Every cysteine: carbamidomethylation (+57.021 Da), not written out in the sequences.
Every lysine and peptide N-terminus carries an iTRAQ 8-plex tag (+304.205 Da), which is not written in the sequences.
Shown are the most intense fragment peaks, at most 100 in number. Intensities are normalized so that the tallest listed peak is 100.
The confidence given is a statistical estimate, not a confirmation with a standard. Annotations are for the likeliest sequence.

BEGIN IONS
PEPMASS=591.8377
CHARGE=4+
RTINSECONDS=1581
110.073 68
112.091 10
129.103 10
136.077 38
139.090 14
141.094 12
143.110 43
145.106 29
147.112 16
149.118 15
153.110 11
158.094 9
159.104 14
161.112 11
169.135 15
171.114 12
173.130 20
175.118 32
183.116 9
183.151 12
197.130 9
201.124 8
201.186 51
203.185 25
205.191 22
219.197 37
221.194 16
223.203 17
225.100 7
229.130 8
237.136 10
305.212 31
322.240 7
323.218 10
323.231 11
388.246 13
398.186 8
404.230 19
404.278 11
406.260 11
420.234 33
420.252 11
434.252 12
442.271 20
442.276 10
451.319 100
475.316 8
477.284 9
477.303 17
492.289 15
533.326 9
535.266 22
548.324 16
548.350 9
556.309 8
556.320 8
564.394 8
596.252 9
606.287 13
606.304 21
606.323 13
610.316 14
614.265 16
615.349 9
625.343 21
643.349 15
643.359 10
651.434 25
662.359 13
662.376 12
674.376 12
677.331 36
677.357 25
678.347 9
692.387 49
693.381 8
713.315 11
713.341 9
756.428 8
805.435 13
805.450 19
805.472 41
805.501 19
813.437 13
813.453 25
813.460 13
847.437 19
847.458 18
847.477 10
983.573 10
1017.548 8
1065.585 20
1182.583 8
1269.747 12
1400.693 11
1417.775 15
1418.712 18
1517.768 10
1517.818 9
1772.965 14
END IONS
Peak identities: 451.32 = y1, 651.43 = y3, 406.26 = b1, 477.30 = b2, 692.39 = b5, 805.47 = b6, 1065.59 = b8, 1418.71 = b11, 674.38 = b5-H2O, 1400.69 = b11-H2O, 110.07 = imm H, 136.08 = imm Y, 305.21 = whole tag
Proposed peptides:
1) TAASGIPYHSEVPVSLK (prob. 99%)
Modifications: only the fixed ones
Molecular formula: C93[13C]14H174N26[15N]2O31
Theoretical neutral mass: 2363.3310 Da
Mass error: -3.9 ppm
Cleavages seen: 8 of 16
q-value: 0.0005
Protein: Spectrin beta chain (SPTBN1, A0ABI7VQT8)
Precursor neutral mass: 2363.322 Da
Order not shown by the fragments: A3-G5, P7-Y8, H9-E11, V12-V14, S15-L16

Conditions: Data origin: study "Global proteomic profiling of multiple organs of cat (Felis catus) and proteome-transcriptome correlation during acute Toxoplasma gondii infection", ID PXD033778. Sample source (organism): Felis catus. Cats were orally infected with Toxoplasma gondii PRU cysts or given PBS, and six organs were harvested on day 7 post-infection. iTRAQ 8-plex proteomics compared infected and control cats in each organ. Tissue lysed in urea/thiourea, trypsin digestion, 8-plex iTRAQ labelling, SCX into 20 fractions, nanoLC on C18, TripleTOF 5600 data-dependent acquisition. Sample details: time: 7 days post-infection. Digested with trypsin. Instrument of acquisition: TripleTOF 5600.